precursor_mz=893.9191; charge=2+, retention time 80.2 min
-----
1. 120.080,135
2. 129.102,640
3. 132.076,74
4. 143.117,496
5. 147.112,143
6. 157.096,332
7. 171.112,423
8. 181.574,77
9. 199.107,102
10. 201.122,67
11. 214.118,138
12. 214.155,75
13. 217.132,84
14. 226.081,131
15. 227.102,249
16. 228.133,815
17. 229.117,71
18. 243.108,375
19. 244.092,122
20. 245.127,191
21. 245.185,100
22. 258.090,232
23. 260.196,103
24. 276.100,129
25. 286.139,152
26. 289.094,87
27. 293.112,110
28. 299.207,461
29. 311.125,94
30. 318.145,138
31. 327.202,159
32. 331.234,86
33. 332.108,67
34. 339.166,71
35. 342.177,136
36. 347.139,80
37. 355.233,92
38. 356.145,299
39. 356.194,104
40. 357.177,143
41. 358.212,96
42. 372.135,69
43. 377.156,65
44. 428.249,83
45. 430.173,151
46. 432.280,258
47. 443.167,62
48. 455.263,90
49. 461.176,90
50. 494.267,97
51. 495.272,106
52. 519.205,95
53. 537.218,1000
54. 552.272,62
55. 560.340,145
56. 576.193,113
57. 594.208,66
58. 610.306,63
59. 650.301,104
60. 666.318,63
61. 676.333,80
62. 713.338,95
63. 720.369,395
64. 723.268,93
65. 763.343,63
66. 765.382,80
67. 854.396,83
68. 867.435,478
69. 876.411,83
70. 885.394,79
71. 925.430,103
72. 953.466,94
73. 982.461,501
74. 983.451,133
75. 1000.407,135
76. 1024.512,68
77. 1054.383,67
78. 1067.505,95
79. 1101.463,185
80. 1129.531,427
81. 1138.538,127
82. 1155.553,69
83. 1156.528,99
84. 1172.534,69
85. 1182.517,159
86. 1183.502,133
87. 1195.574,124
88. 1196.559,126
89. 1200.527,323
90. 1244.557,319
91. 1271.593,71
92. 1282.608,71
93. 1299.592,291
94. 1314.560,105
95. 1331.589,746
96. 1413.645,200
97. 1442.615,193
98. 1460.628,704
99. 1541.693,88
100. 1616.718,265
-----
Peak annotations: {"147.112": "y1 +K", "260.196": "y2 +I", "331.234": "y3 +A", "432.280": "y4 +T", "560.340": "y5 +Q", "720.369": "y6 +C[+57.0215]", "867.435": "y7 +F", "982.461": "y8 +D", "1129.531": "y9 +F", "1244.557": "y10 +D", "1331.589": "y11 +S", "1460.628": "y12 +E", "1616.718": "y14 +GV", "171.112": "b2 +AV", "228.133": "b3 +G", "327.202": "b4 +V", "129.102": "y1-H2O", "1314.560": "y11-NH3", "1442.615": "y12-H2O", "1541.693": "y13-H2O", "143.117": "a2", "299.207": "a4", "286.139": "internal GVE", "332.108": "internal ESD", "461.176": "internal C[+57.0215]QTA", "120.080": "immonium F"}
Top hit: AVGVESDFDFC[+57.0215]QTAIK
Conf.: 0.99
Other candidates: nothing close
PTMs: carbamidomethylation on C11; Monoisotopic mass: 1785.8244 Da; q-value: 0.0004; From protein: Threonine synthase-like 1 (THNSL1, Q8IYQ7); Organism: Homo sapiens; Specificity: one end was not made by the enzyme; Order not shown by the fragments: A1-V2

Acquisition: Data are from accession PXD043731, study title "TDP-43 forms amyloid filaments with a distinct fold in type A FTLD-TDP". Derived from Homo sapiens. Protein cleavage by chymotrypsin. Fragmentation was carried out by HCD, with Orbitrap Eclipse as the instrument.